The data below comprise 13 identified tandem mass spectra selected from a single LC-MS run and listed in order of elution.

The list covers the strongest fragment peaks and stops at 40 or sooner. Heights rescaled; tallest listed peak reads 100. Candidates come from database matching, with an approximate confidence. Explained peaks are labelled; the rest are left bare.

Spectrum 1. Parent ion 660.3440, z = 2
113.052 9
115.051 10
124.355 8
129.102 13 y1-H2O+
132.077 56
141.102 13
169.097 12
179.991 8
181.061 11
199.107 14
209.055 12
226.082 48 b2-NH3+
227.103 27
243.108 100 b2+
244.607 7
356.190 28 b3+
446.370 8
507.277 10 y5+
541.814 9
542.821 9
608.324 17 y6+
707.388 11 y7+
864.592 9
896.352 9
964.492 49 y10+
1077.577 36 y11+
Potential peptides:
1. NQLGEAVTSSSVK 0.90

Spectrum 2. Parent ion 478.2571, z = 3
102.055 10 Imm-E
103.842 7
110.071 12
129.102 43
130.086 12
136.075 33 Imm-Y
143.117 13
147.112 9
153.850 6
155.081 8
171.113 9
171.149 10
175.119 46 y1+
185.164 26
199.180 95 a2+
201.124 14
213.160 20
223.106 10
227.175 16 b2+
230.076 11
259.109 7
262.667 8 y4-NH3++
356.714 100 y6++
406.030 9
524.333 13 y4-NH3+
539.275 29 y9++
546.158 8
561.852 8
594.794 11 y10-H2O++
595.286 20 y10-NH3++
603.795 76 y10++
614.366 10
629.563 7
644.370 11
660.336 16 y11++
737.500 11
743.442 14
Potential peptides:
1. LIESYDGNPIRR 0.90

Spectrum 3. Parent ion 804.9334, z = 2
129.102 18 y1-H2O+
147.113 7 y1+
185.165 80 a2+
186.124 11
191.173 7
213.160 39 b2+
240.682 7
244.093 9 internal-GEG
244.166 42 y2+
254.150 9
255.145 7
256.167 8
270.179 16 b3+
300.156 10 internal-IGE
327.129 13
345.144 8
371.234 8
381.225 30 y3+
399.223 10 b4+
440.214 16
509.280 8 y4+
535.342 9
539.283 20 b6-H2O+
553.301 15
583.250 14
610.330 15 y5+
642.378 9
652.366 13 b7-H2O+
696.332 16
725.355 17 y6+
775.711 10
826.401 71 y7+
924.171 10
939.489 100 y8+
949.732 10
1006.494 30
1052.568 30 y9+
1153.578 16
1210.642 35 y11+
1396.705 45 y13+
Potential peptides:
1. VIGEGTIITDTQHPK 0.99

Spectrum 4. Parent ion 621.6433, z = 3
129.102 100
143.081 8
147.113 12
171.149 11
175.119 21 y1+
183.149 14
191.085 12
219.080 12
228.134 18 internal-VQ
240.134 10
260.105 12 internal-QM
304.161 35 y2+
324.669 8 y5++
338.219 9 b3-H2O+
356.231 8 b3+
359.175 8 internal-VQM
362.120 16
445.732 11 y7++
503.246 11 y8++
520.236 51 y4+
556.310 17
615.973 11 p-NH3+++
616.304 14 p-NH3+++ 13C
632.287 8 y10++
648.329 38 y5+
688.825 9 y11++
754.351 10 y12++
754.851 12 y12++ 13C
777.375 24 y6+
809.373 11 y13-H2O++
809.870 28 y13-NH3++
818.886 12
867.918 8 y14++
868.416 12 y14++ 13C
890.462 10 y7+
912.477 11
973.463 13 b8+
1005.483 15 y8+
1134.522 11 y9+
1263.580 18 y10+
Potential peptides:
1. KVQMIEEDLEKSEER 0.99

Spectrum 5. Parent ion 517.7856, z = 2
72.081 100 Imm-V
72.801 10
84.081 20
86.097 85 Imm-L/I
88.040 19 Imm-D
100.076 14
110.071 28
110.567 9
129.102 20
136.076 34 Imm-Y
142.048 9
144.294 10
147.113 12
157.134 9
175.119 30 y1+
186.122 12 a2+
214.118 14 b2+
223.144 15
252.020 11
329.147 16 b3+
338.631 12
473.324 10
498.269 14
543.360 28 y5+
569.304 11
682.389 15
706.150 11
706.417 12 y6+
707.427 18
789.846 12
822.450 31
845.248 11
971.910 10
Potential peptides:
1. VNDYALAIR 0.99

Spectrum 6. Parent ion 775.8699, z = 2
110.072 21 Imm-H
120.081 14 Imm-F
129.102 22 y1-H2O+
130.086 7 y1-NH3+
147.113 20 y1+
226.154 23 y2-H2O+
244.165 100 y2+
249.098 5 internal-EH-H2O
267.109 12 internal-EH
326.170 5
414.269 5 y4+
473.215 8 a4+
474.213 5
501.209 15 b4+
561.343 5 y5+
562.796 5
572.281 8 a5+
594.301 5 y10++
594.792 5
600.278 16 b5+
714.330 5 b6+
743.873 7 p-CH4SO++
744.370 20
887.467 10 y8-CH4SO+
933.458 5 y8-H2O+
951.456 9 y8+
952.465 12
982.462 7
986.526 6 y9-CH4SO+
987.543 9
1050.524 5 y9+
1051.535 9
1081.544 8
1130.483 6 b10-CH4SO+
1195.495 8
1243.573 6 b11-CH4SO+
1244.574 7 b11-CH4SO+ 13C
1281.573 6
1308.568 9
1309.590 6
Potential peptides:
1. FSEHVNEM[+15.9949]FGLPK 0.99

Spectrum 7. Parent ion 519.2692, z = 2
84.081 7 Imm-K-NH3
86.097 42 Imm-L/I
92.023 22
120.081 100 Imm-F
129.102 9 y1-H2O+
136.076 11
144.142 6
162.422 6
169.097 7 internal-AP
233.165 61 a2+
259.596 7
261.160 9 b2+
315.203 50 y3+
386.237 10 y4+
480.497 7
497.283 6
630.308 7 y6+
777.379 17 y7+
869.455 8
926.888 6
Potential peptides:
1. FLFDEAPAK 0.99

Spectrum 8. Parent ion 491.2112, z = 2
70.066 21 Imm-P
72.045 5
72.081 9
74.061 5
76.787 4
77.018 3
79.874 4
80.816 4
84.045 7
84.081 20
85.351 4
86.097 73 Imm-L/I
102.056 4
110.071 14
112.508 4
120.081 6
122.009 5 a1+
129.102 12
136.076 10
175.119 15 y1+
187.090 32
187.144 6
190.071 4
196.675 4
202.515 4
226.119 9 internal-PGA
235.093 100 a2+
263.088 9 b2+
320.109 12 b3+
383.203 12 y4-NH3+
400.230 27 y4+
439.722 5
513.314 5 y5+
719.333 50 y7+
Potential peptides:
1. C[+45.9877]IGC[+45.9877]LPGAR 0.99

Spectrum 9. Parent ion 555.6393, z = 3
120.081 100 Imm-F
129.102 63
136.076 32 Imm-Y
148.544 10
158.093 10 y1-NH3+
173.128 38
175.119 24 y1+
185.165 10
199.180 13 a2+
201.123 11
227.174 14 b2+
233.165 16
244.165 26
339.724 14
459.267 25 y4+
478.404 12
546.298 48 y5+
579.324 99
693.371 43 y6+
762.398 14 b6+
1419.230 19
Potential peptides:
1. ILDKEYPLFSAVNR 0.90

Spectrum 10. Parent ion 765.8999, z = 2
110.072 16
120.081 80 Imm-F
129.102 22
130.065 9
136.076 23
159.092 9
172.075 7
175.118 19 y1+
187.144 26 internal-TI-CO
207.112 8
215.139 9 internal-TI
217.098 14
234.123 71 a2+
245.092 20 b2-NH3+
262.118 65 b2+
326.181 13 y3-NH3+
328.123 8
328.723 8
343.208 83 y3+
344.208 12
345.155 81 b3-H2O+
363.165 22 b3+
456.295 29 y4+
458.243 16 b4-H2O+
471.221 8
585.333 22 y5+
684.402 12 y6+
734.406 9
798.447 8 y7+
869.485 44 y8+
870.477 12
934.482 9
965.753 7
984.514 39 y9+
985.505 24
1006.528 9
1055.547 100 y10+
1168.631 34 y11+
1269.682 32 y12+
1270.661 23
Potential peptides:
1. NFTIADANVEIPAR 0.99

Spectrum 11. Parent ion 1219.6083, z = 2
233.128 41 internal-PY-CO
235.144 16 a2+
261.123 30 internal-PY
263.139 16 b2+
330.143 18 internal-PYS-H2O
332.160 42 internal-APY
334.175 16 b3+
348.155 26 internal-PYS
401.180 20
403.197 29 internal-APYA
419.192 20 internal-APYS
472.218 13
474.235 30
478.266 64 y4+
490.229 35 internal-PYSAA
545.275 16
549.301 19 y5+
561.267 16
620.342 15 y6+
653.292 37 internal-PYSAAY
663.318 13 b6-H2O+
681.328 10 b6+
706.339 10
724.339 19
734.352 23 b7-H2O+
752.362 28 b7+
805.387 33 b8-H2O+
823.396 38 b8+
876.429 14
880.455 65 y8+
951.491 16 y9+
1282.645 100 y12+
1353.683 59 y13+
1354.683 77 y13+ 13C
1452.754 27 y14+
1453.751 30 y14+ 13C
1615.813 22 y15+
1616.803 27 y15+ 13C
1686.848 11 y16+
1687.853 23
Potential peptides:
1. YVAPYSAAYVAPYAAPYAAPYAK 0.99

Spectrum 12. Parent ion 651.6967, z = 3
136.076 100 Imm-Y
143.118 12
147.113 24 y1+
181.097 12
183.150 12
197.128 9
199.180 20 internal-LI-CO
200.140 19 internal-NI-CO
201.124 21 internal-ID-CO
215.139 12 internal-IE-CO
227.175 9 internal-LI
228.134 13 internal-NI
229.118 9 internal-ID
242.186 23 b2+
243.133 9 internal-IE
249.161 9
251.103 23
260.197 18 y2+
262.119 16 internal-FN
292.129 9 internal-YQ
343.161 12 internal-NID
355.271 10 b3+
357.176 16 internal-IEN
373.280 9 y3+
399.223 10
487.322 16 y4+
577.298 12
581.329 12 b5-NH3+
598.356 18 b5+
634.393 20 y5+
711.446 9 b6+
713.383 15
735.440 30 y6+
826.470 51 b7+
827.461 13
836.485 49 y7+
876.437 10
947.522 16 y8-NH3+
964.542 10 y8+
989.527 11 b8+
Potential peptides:
1. IKIENIDYQTTFNLIK 0.99

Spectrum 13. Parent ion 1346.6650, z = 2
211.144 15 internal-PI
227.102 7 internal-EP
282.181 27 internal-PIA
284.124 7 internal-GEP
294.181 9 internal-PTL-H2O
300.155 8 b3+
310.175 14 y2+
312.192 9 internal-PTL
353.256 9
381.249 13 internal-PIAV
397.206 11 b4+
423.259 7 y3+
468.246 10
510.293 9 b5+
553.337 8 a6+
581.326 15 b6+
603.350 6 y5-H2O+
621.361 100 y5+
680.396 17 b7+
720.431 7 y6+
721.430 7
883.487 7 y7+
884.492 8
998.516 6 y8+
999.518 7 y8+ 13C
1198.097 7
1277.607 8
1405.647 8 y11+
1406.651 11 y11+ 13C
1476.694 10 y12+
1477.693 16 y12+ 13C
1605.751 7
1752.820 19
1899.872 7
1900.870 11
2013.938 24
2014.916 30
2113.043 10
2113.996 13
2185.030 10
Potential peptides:
1. LGEPIAVNFFQAEYDDYVPTLYK 0.99

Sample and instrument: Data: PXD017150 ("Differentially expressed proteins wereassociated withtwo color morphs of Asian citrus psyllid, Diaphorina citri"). The sample was prepared from Diaphorina citri. Digestion was done with trypsin. The mass spectrometer was Q Exactive.